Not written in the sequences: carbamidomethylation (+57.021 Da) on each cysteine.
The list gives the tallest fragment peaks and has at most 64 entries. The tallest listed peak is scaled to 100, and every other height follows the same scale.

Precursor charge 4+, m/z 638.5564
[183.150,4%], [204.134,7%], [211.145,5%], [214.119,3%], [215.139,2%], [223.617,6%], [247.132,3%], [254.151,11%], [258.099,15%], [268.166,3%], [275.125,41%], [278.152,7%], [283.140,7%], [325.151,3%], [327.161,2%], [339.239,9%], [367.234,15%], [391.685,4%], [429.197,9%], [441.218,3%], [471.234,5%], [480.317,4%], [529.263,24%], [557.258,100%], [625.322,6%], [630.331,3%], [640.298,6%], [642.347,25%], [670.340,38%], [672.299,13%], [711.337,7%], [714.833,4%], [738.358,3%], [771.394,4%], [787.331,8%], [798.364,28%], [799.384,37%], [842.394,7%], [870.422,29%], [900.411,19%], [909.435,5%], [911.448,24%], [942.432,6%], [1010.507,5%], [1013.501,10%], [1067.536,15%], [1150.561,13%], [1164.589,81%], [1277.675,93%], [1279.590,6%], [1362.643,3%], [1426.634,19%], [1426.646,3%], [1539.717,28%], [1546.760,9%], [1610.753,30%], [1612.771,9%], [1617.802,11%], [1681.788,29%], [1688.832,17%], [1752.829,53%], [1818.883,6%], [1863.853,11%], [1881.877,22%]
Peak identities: 278.152 = y2+ +MK, 441.218 = y3+ +Y, 672.299 = y6+ +GSS, 787.331 = y7+ +D, 900.411 = y8+ +L, 1013.501 = y9+ +I, 1150.561 = y10+ +H, 1279.590 = y11+ +E, 640.298 = y11++, 1426.634 = y12+ +M[Oxidation], 1539.717 = y13+ +I, 1610.753 = y14+ +A, 1681.788 = y15+ +A, 1752.829 = y16+ +A, 1881.877 = y17+ +E, 275.125 = b2+ +HH, 429.197 = b4+ +PG, 557.258 = b5+ +Q, 670.340 = b6+ +I, 799.384 = b7+ +E, 870.422 = b8+ +A, 471.234 = b9++ +A, 1362.643 = y12-CH4SO+, 1546.760 = y14-CH4SO+, 1617.802 = y15-CH4SO+, 1688.832 = y16-CH4SO+, 1863.853 = y17-H2O+, 327.161 = b6-NH3++, 391.685 = b7-NH3++, 247.132 = a2+, 529.263 = a5+, 642.347 = a6+, 771.394 = a7+, 214.119 = internal-AAA, 283.140 = internal-PGQ
Putative peptide: HHPGQIEAAAIM[Oxidation]EHILDGSSYMK
ID confidence: confident
Monoisotopic mass: 2550.1995 Da
Precursor mass error: -1.2 ppm
Matched intensity: 62%
Backbone bonds with an ion: 17 of 22
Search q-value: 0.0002
Precursor neutral mass: 2550.196 Da
Residues whose order the peaks leave open: P3-G4, G18-S20, M22-K23

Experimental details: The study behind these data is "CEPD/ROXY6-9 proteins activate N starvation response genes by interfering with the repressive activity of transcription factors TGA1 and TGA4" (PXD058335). The material is from Arabidopsis thaliana. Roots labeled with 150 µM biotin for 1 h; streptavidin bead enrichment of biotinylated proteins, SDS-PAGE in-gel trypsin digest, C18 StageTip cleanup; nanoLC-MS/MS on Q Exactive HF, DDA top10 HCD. Sample details: strain: Col-0; material: root; treatment: biotin 150 µM, 1 h; extract: streptavidin pull-down of biotinylated proteins. Digestion: trypsin. What were the spectra measured on? Q Exactive HF. Fragments with a clear isotope pattern were recalculated as singly charged ions.